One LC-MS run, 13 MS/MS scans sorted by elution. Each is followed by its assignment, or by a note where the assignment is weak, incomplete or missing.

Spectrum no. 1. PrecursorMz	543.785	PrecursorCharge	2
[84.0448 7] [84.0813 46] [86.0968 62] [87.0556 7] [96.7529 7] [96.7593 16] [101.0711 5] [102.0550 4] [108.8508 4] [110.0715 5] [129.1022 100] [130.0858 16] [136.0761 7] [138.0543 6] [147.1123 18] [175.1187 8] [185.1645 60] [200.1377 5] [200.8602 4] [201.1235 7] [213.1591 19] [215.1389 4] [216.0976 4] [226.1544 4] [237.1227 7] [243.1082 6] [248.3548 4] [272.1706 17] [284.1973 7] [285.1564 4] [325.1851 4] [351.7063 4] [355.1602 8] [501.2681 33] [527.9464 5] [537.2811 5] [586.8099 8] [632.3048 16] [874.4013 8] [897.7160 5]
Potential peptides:
1. VLNQMPQEK, fairly confident, 95%
PTMs: none
Monoisotopic mass: 1085.5539 Da
Residues whose order the peaks leave open: V1-L2, N3-Q4, P6-E8
Peak labels: {"y1": 147.1123, "y4": 501.2681, "y5": 632.3048, "y7": 874.4013, "b2": 213.1591, "y1-H2O": 129.1022, "y1-NH3": 130.0858, "a2": 185.1645, "internal NQ": 243.1082, "internal PQE": 355.1602, "E-H2O immonium": 84.0448, "K-NH3 immonium": 84.0813, "L/I immonium": 86.0968, "N immonium": 87.0556, "Q immonium": 101.0711, "E immonium": 102.0550}

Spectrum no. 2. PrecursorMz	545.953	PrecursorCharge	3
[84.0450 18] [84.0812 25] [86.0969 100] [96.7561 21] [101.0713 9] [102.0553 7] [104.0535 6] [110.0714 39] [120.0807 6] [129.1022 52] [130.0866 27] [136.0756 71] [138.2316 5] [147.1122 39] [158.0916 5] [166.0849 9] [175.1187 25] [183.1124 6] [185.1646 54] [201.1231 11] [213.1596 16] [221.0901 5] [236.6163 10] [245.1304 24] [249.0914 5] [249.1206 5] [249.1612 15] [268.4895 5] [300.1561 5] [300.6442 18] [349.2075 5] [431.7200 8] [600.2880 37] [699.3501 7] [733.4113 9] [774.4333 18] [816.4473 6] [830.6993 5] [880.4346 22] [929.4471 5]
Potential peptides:
1. SRNNQVYGEQTIVK, fairly confident, 90%
PTMs: none
Monoisotopic mass: 1634.8376 Da
Residues whose order the peaks leave open: S1-N4, G8-V13
Peak labels: {"y1": 147.1122, "y7": 774.4333, "b4++": 236.6163, "b5": 600.2880, "b5++": 300.6442, "b6": 699.3501, "y1-H2O": 129.1022, "y1-NH3": 130.0866, "internal IV-CO": 185.1646, "internal IV": 213.1596, "internal YG": 221.0901, "E-H2O immonium": 84.0450, "K-NH3 immonium": 84.0812, "L/I immonium": 86.0969, "Q immonium": 101.0713, "E immonium": 102.0553, "Y immonium": 136.0756}

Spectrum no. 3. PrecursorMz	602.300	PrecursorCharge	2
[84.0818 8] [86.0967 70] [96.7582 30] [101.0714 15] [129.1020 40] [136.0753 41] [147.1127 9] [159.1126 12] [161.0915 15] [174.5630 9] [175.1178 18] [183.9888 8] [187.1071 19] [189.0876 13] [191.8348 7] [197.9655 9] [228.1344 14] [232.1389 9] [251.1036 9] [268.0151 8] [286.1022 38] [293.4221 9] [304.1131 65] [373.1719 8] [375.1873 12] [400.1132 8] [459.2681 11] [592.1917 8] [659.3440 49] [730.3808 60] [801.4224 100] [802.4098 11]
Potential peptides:
1. TSDVAAAENIGR, confident, 99%
PTMs: none
Monoisotopic mass: 1202.5891 Da
Residues whose order the peaks leave open: T1-S2, A7-E8, N9-I10
Peak labels: {"y1": 175.1178, "y2": 232.1389, "y4": 459.2681, "y6": 659.3440, "y7": 730.3808, "y8": 801.4224, "b2": 189.0876, "b3": 304.1131, "b3-H2O": 286.1022, "a2": 161.0915, "internal NI": 228.1344, "internal SDVA": 373.1719, "L/I immonium": 86.0967}

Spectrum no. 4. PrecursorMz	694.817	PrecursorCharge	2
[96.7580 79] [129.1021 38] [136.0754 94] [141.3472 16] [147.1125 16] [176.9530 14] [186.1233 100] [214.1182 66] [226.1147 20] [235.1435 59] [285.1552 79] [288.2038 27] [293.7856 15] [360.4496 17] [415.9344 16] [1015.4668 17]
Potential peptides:
1. NVAVDENEDDIR, fairly confident, 90%
PTMs: none
Monoisotopic mass: 1387.6216 Da
Residues whose order the peaks leave open: N1-V2, V4-D10, I11-R12
Peak labels: {"y2": 288.2038, "b2": 214.1182, "b3": 285.1552, "a2": 186.1233}

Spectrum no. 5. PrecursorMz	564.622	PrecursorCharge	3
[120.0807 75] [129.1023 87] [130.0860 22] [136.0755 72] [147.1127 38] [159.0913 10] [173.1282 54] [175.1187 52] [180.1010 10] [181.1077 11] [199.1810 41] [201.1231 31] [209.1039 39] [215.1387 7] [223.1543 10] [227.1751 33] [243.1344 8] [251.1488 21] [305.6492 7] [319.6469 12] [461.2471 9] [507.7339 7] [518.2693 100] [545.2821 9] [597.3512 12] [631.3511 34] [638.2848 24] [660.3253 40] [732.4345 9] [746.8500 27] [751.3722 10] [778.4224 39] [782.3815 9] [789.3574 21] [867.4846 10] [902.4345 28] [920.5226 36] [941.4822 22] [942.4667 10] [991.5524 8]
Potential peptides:
1. DKQEHIYFIGAQSR, confident, 98%
PTMs: none
Monoisotopic mass: 1690.8427 Da
Residues whose order the peaks leave open: D1-H5, A11-S13
Peak labels: {"y1": 175.1187, "y4": 461.2471, "y5": 518.2693, "y6": 631.3511, "y7": 778.4224, "y8": 941.4822, "b5": 638.2848, "b5++": 319.6469, "b6": 751.3722, "internal HI-CO": 223.1543, "internal HI": 251.1488, "F immonium": 120.0807, "Y immonium": 136.0755}

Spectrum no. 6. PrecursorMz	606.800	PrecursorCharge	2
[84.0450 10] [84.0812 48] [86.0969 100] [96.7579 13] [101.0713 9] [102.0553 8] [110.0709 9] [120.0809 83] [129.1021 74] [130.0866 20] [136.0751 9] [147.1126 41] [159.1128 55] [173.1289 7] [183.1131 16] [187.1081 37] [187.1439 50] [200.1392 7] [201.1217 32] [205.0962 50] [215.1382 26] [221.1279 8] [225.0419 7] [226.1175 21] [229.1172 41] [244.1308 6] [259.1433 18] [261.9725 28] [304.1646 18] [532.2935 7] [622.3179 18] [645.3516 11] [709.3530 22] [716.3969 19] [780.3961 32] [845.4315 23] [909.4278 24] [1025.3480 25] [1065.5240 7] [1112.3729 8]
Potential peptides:
1. FGVEASSQM[+15.9949]IK, confident, 99%
PTMs: oxidation on M9
Monoisotopic mass: 1211.5856 Da
Residues whose order the peaks leave open: S7-I10
Peak labels: {"y1": 147.1126, "y5": 622.3179, "y6": 709.3530, "y7": 780.3961, "y8": 909.4278, "y10": 1065.5240, "b2": 205.0962, "b3": 304.1646, "y1-H2O": 129.1021, "y1-NH3": 130.0866, "y6-CH4SO": 645.3516, "y7-CH4SO": 716.3969, "y8-CH4SO": 845.4315, "E-H2O immonium": 84.0450, "K-NH3 immonium": 84.0812, "L/I immonium": 86.0969, "Q immonium": 101.0713, "E immonium": 102.0553, "F immonium": 120.0809}

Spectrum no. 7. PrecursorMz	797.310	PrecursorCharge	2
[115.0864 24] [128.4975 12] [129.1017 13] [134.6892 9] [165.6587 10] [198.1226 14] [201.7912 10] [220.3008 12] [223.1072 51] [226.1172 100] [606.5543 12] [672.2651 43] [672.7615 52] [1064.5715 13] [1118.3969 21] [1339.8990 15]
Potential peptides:
1. SYPQMNSGDC[+57.0215]FC[+57.0215]K, tentative, 60%
Peak labels: {"y9": 1118.3969, "y11++": 672.2651, "y1-H2O": 129.1017, "a2": 223.1072, "y11++ M+1": 672.7615}

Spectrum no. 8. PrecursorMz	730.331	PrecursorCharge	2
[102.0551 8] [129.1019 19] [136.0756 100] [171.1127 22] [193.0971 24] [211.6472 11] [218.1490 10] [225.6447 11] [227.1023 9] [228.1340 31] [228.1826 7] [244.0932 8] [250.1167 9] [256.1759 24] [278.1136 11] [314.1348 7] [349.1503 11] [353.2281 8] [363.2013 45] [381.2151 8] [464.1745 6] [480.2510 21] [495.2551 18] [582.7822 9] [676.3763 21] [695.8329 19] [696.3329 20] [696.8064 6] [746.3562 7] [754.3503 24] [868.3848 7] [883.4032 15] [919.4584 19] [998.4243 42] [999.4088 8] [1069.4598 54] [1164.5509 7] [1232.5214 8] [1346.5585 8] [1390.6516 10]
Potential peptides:
1. LGGYADEC[+57.0215]VNYAK, confident, 99%
PTMs: carbamidomethylation on C8
Monoisotopic mass: 1458.6449 Da
Residues whose order the peaks leave open: C8-V9, A12-K13
Peak labels: {"y2": 218.1490, "y3": 381.2151, "y4": 495.2551, "y6": 754.3503, "y7": 883.4032, "y8": 998.4243, "y9": 1069.4598, "y10": 1232.5214, "y12": 1346.5585, "b2": 171.1127, "b3": 228.1340, "y1-H2O": 129.1019, "y3-H2O": 363.2013, "internal NY-CO": 250.1167, "internal NY": 278.1136, "internal NYA": 349.1503, "E immonium": 102.0551, "Y immonium": 136.0756}

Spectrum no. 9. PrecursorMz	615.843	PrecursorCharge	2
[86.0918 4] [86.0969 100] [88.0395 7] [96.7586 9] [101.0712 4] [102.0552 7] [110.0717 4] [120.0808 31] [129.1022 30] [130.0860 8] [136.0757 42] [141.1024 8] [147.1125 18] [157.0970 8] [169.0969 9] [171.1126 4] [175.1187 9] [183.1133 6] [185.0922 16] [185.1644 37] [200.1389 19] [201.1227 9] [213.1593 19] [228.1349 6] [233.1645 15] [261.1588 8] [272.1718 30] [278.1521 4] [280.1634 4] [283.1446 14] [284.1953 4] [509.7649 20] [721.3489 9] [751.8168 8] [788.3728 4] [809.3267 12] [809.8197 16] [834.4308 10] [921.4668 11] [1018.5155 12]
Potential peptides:
1. VLPSITNEVMK, confident, 99%
PTMs: none
Monoisotopic mass: 1229.6690 Da
Residues whose order the peaks leave open: V1-L2, T6-V9
Peak labels: {"y1": 147.1125, "y2": 278.1521, "y6": 721.3489, "y7": 834.4308, "y8": 921.4668, "y9": 1018.5155, "y9++": 509.7649, "b2": 213.1593, "y1-H2O": 129.1022, "y1-NH3": 130.0860, "a2": 185.1644, "internal PS-CO": 157.0970, "internal SI-H2O": 183.1133, "internal PS": 185.0922, "internal SI": 201.1227, "L/I immonium": 86.0969, "E immonium": 102.0552}

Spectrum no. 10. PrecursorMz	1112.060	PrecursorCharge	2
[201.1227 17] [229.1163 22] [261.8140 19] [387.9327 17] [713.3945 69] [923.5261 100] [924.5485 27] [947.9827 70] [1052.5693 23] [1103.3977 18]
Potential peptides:
1. DLTPGESQETLEPLPDVNIR, tentative, 60%
Peak labels: {"y6": 713.3945, "y8": 923.5261, "y9": 1052.5693, "b2": 229.1163, "a2": 201.1227}

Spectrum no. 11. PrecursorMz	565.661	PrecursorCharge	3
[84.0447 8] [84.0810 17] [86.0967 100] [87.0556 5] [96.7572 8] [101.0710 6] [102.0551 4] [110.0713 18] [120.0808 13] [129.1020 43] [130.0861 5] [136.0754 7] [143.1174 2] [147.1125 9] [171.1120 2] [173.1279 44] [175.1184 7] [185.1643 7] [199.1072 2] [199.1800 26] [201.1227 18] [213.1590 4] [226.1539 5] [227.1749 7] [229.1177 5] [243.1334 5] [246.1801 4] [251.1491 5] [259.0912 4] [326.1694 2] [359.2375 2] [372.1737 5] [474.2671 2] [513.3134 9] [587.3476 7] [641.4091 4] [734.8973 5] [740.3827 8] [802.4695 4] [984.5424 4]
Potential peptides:
1. LLEELIDDIKPQIR, fairly confident, 90%
PTMs: none
Monoisotopic mass: 1693.9614 Da
Residues whose order the peaks leave open: E3-I6, D7-I9, P11-I13
Peak labels: {"y1": 175.1184, "y4": 513.3134, "y5": 641.4091, "y8": 984.5424, "y12++": 734.8973, "b2": 227.1749, "a2": 199.1800, "internal LEE": 372.1737, "E-H2O immonium": 84.0447, "K-NH3 immonium": 84.0810, "L/I immonium": 86.0967, "Q immonium": 101.0710, "E immonium": 102.0551}

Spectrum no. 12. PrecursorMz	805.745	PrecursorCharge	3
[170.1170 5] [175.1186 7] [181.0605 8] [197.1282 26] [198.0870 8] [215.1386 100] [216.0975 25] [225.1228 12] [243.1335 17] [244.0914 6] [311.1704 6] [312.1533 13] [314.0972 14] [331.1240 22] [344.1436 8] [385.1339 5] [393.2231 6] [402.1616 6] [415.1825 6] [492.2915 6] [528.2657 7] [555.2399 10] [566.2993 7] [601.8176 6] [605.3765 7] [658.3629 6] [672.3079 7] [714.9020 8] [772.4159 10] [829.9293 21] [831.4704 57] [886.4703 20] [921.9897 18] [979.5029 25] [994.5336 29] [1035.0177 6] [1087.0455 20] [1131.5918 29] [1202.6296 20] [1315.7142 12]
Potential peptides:
1. EISQDALDDILAHYPEIVFAR, confident, 99%
PTMs: none
Monoisotopic mass: 2414.2118 Da
Residues whose order the peaks leave open: E1-I2, S3-Q4, P15-E16, F19-A20
Peak labels: {"y1": 175.1186, "y3": 393.2231, "y4": 492.2915, "y5": 605.3765, "y7": 831.4704, "y8": 994.5336, "y9": 1131.5918, "y9++": 566.2993, "y10": 1202.6296, "y10++": 601.8176, "y11": 1315.7142, "y11++": 658.3629, "y12++": 714.9020, "y13++": 772.4159, "y14++": 829.9293, "y15++": 886.4703, "y16++": 921.9897, "y17++": 979.5029, "y19++": 1087.0455, "b2": 243.1335, "y18-NH3++": 1035.0177, "b2-H2O": 225.1228, "b3-H2O": 312.1533, "b5-H2O": 555.2399, "a2": 215.1386, "internal SQ-H2O": 198.0870, "internal SQ": 216.0975, "internal QD": 244.0914, "internal SQD": 331.1240, "internal LDD": 344.1436, "internal SQDA": 402.1616, "internal DALD": 415.1825}

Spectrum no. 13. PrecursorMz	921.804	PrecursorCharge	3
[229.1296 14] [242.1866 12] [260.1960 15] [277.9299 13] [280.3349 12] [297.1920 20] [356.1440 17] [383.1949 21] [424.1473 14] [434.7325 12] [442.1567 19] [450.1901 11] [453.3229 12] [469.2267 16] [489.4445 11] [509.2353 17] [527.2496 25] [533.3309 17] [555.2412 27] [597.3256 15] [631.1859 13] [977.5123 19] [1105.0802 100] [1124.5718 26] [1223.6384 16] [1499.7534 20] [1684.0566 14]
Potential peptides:
1. DDGPGIPEEIKLFEVFSEEVSSVLK, fairly confident, 90%
PTMs: none
Monoisotopic mass: 2762.3902 Da
Residues whose order the peaks leave open: D1-G5, P7-L12, F13-E14, S17-V20, S21-V23, L24-K25
Peak labels: {"y2": 260.1960, "y5": 533.3309, "y9": 977.5123, "y10": 1124.5718, "y11": 1223.6384, "y13": 1499.7534, "y19++": 1105.0802, "b5": 442.1567, "b6": 555.2412, "y2-H2O": 242.1866, "b5-H2O": 424.1473, "internal PEE": 356.1440, "internal IPEE": 469.2267, "internal PEEIK": 597.3256}

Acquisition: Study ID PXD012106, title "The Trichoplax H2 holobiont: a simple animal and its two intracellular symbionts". The sample derives from Trichoplax sp. H2. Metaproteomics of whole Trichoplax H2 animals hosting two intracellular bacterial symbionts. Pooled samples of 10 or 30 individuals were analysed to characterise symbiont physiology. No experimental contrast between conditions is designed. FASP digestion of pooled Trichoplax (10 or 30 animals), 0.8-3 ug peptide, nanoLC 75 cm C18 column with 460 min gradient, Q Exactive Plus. Conditions of this sample: material: whole animals. Enzymatic digestion was performed using trypsin. Fragmentation: HCD.